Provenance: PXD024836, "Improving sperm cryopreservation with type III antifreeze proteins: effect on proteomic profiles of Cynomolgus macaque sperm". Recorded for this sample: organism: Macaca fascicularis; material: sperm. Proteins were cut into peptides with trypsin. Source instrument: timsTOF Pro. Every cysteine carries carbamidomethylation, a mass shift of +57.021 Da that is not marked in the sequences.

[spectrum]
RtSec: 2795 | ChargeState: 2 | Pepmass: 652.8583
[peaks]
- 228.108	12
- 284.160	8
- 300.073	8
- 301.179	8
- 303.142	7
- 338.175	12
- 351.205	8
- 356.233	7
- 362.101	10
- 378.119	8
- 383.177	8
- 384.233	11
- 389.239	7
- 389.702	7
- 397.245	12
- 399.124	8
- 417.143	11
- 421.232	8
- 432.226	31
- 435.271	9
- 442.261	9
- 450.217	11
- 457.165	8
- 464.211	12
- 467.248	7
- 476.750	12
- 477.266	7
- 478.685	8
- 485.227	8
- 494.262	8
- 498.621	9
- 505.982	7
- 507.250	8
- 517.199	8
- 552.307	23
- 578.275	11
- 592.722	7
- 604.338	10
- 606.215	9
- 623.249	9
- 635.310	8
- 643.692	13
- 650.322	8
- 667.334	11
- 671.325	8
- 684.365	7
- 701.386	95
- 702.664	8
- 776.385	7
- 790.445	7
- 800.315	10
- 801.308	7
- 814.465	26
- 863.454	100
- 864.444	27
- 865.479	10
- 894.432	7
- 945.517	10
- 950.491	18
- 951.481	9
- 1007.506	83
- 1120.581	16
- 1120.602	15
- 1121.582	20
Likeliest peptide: ALIGSPVDLTYR
Reliability: 0.99
Runners-up: none close
Modifications: none
Molecular formula: C59H97N15O18
Monoisotopic mass: 1303.7136 Da
Backbone bonds with an ion: 7 of 11
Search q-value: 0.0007
Stretches of unproven order: A1-L2, P6-V7, L9-T10, Y11-R12
Peak labels: 338.18 y2 | 552.31 y4 | 667.33 y5 | 863.45 y7 | 432.23 y7++ | 950.49 y8 | 1007.51 y9 | 1120.58 y10 | 442.26 b5 | 1121.58 y10 isotope